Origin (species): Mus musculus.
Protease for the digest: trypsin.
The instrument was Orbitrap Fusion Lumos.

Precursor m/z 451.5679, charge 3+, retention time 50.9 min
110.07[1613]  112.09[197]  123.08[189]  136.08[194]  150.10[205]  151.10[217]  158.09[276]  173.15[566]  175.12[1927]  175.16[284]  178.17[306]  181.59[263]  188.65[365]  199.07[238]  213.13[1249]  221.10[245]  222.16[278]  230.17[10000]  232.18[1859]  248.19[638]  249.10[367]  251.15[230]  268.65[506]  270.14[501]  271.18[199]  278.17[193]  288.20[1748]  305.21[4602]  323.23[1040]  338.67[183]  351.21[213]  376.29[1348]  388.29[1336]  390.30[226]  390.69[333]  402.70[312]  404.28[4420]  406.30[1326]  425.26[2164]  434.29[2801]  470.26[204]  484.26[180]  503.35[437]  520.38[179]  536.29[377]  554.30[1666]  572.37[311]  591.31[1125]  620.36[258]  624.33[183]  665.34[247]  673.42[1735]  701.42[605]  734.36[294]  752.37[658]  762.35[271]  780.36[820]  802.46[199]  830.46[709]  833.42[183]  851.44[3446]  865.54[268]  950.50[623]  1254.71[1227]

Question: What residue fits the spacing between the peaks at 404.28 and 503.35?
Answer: Measured gap 99.07 versus residue mass 99.07: a match to valine (V).

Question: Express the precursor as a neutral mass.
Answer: 1351.682 Da [(m/z − 1.00728) × 3].

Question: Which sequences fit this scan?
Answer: [TMTpro]-VVS[Phospho]EEHLR, probability 99%

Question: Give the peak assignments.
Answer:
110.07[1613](imm. H)  112.09[197](imm. R-NH3)  123.08[189](unassigned)  136.08[194](unassigned)  150.10[205](unassigned)  151.10[217](unassigned)  158.09[276](y1-NH3)  173.15[566](unassigned)  175.12[1927](y1)  175.16[284](unassigned)  178.17[306](unassigned)  181.59[263](unassigned)  188.65[365](unassigned)  199.07[238](unassigned)  213.13[1249](y3++)  221.10[245](unassigned)  222.16[278](unassigned)  230.17[10000](unassigned)  232.18[1859](unassigned)  248.19[638](unassigned)  249.10[367](unassigned)  251.15[230](unassigned)  268.65[506](y4-H2O++)  270.14[501](unassigned)  271.18[199](y2-NH3)  278.17[193](unassigned)  288.20[1748](y2)  305.21[4602](tag ion)  323.23[1040](unassigned)  338.67[183](unassigned)  351.21[213](unassigned)  376.29[1348](a1)  388.29[1336](unassigned)  390.30[226](unassigned)  390.69[333](unassigned)  402.70[312](unassigned)  404.28[4420](b1)  406.30[1326](unassigned)  425.26[2164](y3)  434.29[2801](unassigned)  470.26[204](unassigned)  484.26[180](b6-H3PO4++)  503.35[437](b2)  520.38[179](unassigned)  536.29[377](y4-H2O)  554.30[1666](y4)  572.37[311](b3-H3PO4)  591.31[1125](unassigned)  620.36[258](unassigned)  624.33[183](unassigned)  665.34[247](y5-H2O)  673.42[1735](unassigned)  701.42[605](b4-H3PO4)  734.36[294](unassigned)  752.37[658](y6-H3PO4)  762.35[271](unassigned)  780.36[820](unassigned)  802.46[199](unassigned)  830.46[709](b5-H3PO4)  833.42[183](unassigned)  851.44[3446](y7-H3PO4)  865.54[268](unassigned)  950.50[623](unassigned)  1254.71[1227](unassigned)

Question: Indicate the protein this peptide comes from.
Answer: Cysteine-rich hydrophobic domain-containing protein 1 (Chic1, Q8CBW7), residues 78 to 85.